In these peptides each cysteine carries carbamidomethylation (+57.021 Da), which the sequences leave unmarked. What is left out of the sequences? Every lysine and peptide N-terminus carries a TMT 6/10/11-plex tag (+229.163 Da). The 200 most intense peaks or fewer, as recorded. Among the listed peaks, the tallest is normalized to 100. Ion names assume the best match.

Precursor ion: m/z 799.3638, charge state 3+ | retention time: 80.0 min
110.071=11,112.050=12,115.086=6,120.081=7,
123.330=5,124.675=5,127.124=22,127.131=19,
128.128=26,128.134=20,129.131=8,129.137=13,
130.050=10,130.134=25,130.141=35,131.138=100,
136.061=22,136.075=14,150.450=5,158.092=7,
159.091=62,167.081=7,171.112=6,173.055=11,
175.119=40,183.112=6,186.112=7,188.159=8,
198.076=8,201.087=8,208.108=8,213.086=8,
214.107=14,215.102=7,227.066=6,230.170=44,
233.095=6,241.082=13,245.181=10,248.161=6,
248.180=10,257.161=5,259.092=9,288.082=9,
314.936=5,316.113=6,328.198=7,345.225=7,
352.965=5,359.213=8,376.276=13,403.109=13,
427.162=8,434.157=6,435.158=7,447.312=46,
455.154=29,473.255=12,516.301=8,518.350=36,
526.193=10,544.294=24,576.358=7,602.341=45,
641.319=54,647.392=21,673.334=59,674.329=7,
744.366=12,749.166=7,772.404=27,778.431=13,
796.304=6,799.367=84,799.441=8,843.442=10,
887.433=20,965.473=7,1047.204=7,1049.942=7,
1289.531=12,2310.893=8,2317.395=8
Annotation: reporter at 131.138, precursor+++ at 799.367, b_4+ at 673.334, y_2+ at 447.312, intact tag at 230.170, y_3+ at 518.350, reporter at 130.141, b_5+ at 772.404, reporter at 128.128, reporter at 130.134, b_3+ at 544.294, reporter at 127.124, y_4+ at 647.392, reporter at 128.134, b_6+ at 887.433, reporter at 127.131, internal DGDD at 403.109, y_5+ at 778.431, reporter at 129.137, b_10+ at 1289.531, b_2+ at 473.255, internal DGD at 288.082, reporter at 129.131, a_3+ at 516.301, b_1+ at 359.213, internal DAE at 316.113
Interpretation: ENAEVDGDDDAEEMEAKA
Confidence: very high
Could also be: none in contention
PTMs: only the fixed ones | Chemical formula: C91[13C]8H156N22[15N]2O42S | Monoisotopic mass: 2395.0739 Da | Intensity explained: 52% | Source protein: Eukaryotic translation initiation factor 2 subunit 1 (EIF2S1, P05198) | Protein positions: 296-313 | Neutral mass: 2395.070 Da

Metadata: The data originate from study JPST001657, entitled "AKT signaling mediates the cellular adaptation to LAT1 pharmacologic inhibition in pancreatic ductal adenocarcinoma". The sample derives from Homo sapiens. Experimental condition: strain: MIA PaCa-2; material: cells. Protease: trypsin. Mass spectrometer used: Q Exactive.